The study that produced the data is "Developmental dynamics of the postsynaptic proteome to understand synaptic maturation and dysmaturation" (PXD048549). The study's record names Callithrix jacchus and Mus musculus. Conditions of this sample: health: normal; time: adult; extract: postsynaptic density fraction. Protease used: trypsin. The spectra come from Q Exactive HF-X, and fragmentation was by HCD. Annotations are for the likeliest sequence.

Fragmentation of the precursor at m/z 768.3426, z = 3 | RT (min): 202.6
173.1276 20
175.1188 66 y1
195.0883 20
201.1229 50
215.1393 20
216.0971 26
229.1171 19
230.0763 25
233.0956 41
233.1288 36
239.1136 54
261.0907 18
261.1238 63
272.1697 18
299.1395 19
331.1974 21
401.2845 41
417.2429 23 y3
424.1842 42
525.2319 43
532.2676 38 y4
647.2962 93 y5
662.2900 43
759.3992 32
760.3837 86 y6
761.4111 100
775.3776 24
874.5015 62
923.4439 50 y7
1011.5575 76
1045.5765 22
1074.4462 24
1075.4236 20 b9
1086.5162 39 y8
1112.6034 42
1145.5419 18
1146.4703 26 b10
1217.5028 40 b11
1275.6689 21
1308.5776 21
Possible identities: {"SSEYHLEDNAAYYLN(+0.98)DLER": "firm, 99%"}
Modified residues: deamidation on N15 | Formula: C100H143N25O38 | Calculated mass: 2302.0026 Da | Precursor mass error: +1.5 ppm | Intensity explained: 31% | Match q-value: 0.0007 | Neutral mass: 2302.006 Da